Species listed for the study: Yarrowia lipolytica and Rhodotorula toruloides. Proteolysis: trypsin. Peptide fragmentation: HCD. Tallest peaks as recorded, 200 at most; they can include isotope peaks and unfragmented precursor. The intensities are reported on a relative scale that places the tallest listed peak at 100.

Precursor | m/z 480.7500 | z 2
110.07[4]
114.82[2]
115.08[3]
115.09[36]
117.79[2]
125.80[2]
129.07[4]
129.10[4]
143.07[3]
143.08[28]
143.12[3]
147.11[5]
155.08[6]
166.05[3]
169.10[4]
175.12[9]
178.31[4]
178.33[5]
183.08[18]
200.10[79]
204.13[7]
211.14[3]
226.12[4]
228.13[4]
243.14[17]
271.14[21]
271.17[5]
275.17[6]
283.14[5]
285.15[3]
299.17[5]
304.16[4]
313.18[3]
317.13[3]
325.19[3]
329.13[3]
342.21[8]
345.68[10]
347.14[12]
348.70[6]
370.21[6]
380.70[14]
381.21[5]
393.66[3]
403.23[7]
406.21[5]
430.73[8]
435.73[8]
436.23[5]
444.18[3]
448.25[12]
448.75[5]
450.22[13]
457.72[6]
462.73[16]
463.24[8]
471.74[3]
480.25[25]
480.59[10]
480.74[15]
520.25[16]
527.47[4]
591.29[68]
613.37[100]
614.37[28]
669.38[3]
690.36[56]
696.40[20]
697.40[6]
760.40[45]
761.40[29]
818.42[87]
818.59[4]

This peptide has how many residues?
A total of 11 residues.

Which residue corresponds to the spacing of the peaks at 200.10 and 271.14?
gap=71.04; residue=alanine (A); residue mass=71.04

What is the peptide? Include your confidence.
1. AAGAVANMAGK (99%)

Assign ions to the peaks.
a2 115.09
int AG 129.07
y1-H2O 129.10
b2 143.08
y1 147.11
b3 200.10
y2 204.13
int GAV 228.13
a4 243.14
b4 271.14
y3 275.17
int VAN 285.15
int AGAV 299.17
int ANM 317.13
a5 342.21
y7^2 345.68
b5 370.21
y4 406.21
precursor-H2O^2 471.74
y5 520.25
y6 591.29
y7 690.36
y9 818.42
Another precursor seems to contribute: AQM(+15.99)PIVER, charge 2, m/z 480.25; its peaks: y1 175.12, y2 304.16, b3 347.14, y3 403.23, y5 613.37, y6 760.40